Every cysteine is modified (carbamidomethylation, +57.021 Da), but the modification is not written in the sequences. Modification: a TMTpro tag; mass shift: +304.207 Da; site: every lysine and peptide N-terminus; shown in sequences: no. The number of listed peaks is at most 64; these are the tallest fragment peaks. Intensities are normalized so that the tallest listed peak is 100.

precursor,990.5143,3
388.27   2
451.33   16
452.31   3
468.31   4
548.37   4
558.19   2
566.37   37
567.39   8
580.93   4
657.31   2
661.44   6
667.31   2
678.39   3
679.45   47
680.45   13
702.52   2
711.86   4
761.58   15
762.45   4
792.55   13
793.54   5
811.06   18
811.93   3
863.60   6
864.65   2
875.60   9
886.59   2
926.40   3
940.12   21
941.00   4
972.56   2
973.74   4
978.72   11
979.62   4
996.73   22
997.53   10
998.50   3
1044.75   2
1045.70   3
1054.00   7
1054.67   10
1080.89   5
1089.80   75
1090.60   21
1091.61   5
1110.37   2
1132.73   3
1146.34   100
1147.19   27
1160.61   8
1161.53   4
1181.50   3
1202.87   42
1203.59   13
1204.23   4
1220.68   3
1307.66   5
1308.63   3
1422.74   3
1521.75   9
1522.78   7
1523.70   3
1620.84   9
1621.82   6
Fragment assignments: y_1 = 451.33, y_2 = 566.37, y_3 = 679.45, y_4 = 792.55, y_5 = 863.60, y_8 = 1220.68, b_1 = 468.31, b_5 = 926.40, b_7 = 1160.61, b_8 = 1307.66, b_9 = 1422.74, b_10 = 1521.75, b_10 2+ = 761.58, b_11 = 1620.84, b_11 2+ = 811.06, b_12 2+ = 875.60, b_13 2+ = 940.12, b_14 2+ = 996.73, b_15 2+ = 1054.00, b_16 2+ = 1089.80, b_17 2+ = 1146.34, b_18 2+ = 1202.87, y_2-H2O = 548.37, y_3-H2O = 661.44, y_6 or y_14-NH3 2+ = 978.72, y_1 13C = 452.31, y_2 13C = 567.39, y_3 13C = 680.45, y_4 13C = 793.54, y_5 13C = 864.65, b_7 13C = 1161.53, b_8 13C = 1308.63, b_10 13C = 1522.78, b_11 13C = 1621.82
Peptide: YTNNEAYFDVVEEIDAIIDK
Conf.: confident, 99%
Formula: C122[13C]14H207N25[15N]4O44
Calculated mass: 2968.5203 Da
Organism: Homo sapiens
Observed mass: 2968.521 Da

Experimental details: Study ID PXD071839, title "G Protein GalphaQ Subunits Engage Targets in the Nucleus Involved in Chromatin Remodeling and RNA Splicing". Species: Homo sapiens. Protease: trypsin. The fragmentation method was CID, and the measurements were made on Orbitrap Fusion. Fragments were measured at unit resolution, so match them within 0.5 m/z.